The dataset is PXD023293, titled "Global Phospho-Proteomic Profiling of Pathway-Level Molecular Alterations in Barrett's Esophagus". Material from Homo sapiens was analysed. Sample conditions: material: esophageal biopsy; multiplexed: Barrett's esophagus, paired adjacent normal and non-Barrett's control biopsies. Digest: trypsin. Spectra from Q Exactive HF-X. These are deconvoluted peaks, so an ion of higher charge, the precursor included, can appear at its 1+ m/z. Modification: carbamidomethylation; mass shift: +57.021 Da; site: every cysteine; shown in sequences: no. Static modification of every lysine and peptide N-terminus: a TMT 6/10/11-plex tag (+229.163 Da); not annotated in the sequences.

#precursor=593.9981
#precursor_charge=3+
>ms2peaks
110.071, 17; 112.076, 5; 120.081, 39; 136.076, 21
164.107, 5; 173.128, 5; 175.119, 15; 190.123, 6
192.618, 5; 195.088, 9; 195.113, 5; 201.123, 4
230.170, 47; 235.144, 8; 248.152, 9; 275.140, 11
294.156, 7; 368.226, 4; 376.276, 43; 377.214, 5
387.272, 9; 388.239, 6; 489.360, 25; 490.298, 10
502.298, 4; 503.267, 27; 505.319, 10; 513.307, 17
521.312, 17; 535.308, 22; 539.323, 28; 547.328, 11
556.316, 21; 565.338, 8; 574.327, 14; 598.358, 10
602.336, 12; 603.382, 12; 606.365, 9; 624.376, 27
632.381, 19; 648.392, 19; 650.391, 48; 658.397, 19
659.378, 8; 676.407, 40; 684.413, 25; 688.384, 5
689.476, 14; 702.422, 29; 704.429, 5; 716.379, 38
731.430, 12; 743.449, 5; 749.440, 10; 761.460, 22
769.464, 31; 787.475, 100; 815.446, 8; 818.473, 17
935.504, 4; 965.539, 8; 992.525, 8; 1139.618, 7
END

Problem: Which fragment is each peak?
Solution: 175.119 y(1) +R, 377.214 y(3) +TT, 490.298 y(4) +L, 603.382 y(5) +I, 704.429 y(6) +T, 818.473 y(7) +N, 965.539 y(8) +F, 388.239 b(2) +GT, 503.267 b(3) +D, 602.336 b(4) +V, 716.379 b(5) +N, 815.446 b(6) +V, 688.384 a(5), 120.081 immonium F, 230.170 cleaved tag

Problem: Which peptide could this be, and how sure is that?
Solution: GTDVNVFNTILTTR (very strong)

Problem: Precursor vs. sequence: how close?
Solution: From the calculated m/z, 593.9983, an error of -0.3 ppm follows.

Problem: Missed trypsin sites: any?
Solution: Count: 0.

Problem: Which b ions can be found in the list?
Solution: b2, b3, b4, b5 and b6.

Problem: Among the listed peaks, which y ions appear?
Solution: y1, y3, y4, y5, y6, y7 and y8.